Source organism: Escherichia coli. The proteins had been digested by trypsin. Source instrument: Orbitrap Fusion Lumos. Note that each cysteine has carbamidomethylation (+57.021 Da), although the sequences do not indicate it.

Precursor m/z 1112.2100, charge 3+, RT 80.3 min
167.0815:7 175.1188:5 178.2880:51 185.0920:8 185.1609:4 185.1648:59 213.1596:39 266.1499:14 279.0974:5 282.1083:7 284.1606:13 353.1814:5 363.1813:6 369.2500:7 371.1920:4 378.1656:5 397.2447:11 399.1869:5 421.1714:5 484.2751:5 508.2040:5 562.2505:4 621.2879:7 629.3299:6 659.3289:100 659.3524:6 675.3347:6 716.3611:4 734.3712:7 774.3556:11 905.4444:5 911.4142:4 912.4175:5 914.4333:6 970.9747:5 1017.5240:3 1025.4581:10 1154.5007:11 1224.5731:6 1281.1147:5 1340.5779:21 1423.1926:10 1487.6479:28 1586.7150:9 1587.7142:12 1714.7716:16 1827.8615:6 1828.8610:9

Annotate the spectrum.
167.0815 is internal PS-18; 175.1188 is y1; 185.0920 is internal PS; 185.1648 is a2; 213.1596 is b2; 266.1499 is internal PSV-18; 279.0974 is internal YD; 284.1606 is internal PSV; 353.1814 is internal EQL-18; 363.1813 is y3; 371.1920 is internal EQL; 378.1656 is internal VYD; 397.2447 is internal PSVI; 399.1869 is internal DPSV; 421.1714 is internal YEQ; 484.2751 is internal EQLL; 508.2040 is internal SYEQ; 659.3289 is y6; 675.3347 is b6; 774.3556 is y7; 911.4142 is y8; 914.4333 is y15(2+); 970.9747 is y16(2+); 1025.4581 is y9; 1154.5007 is y10; 1224.5731 is y20(2+); 1340.5779 is y11; 1487.6479 is y12; 1586.7150 is y13; 1587.7142 is y13 M+1; 1714.7716 is y14; 1827.8615 is y15; 1828.8610 is y15 M+1

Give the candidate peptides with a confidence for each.
IVYDPSVISYEQLLQVFWENHDPAQGMR
Confidence in the match: 0.99